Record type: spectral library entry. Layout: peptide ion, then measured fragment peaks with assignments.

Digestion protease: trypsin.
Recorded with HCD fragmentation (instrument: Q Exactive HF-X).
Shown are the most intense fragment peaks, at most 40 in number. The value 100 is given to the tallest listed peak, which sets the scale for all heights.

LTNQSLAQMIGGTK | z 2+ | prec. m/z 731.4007
129.104 36 y(1)-H2O
130.088 27 y(1)-NH3
136.077 23
145.099 16
147.115 54 y(1)
155.083 13
159.094 22
175.121 13
187.147 17 a(2)
193.100 29
215.142 16 b(2)
218.153 59
221.095 29
223.111 17
243.112 23
344.153 17
362.208 40 y(4)
416.268 23
475.294 15 y(5)
572.318 30
572.829 13
606.335 19 y(6)
618.330 55
673.369 14
722.890 13 precursor-NH3 2+
734.397 18 y(7)
802.452 100
805.434 52 y(8)
844.496 13
901.521 24
918.518 32 y(9)
1005.552 50 y(10)
1016.555 30
1130.528 29
1131.570 74
1133.616 13 y(11)
1143.598 18
1243.609 19
1244.634 23
1314.650 16
P(correct): 0.99

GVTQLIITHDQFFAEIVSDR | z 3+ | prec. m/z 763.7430
110.073 14 immonium H
120.082 78 immonium F
129.104 60 a(2)
133.088 15
136.077 30
157.099 30 b(2)
175.121 100 y(1)
190.854 14
227.178 14 internal-LI
230.117 53 y(4)-NH3 2+
233.169 23
257.165 17
258.148 13 b(3)
261.163 14
300.937 47
318.185 14
343.201 24 internal-TQL
377.182 34 y(3)
404.233 14
476.253 55 y(4)
490.271 17
589.341 47 y(5)
650.380 27
718.386 64 y(6)
732.359 29 y(12) 2+
745.455 37
746.434 59
782.880 26 y(13) 2+
789.420 55 y(7)
839.420 27 y(14) 2+
895.973 46 y(15) 2+
926.482 24
928.032 14
936.492 47 y(8)
952.511 40 y(16) 2+
1008.535 15
1067.067 19 y(18) 2+
1083.559 21 y(9)
1089.519 12
1211.621 13 y(10)
P(correct): 0.99

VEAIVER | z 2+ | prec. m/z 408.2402
102.056 1 immonium E
129.105 2
136.078 4
153.104 3
158.094 1 y(1)-NH3
171.115 8
175.121 10 y(1)
181.099 1
196.147 1
197.131 3
199.111 4
201.126 11 a(2)
229.121 8 b(2)
255.149 2
272.175 38
276.170 2
300.159 1 b(3)
300.942 2
302.089 2
304.165 2 y(2)
319.116 2
358.170 100
375.106 3
389.256 2
399.683 3
399.743 2
403.235 3 y(3)
416.169 8
417.252 1
444.164 7
474.273 2
516.321 4 y(4)
527.202 3
545.214 4
575.322 3
587.359 18 y(5)
591.318 1
618.278 21
715.332 38
716.400 4 y(6)
P(correct): 0.99